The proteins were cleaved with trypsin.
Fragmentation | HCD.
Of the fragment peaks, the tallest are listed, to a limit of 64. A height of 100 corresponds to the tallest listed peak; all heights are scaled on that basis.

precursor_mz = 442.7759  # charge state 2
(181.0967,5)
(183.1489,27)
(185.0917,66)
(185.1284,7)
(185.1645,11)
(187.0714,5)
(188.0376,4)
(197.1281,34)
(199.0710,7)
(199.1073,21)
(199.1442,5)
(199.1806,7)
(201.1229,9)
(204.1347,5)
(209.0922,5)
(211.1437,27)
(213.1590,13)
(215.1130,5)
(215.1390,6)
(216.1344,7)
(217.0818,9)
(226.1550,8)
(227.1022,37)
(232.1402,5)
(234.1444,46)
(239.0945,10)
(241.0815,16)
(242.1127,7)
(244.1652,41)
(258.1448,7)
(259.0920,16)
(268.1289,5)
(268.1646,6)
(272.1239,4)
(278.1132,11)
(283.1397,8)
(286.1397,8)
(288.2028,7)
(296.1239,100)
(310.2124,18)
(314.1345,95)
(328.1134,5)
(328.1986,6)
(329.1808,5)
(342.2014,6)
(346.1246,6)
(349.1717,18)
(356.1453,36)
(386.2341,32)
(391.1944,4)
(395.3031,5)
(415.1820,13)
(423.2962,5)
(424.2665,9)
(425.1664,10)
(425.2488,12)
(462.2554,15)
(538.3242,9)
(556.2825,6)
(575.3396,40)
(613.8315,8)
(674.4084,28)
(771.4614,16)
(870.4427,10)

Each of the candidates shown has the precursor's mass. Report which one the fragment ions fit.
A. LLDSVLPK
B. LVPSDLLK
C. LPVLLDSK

C

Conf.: 0.99
Ion assignments: 234.14 = y2+, 575.34 = y5+, 386.23 = y7++, 674.41 = y6+, 211.14 = b2+, 183.15 = a2+, 310.21 = b3+, 349.17 = y3+, 771.46 = y7+, 462.26 = y4+, 538.32 = internal PVLLD, 216.13 = y2-H2O+, 342.20 = internal LLD, 423.30 = b4+, 395.30 = a4+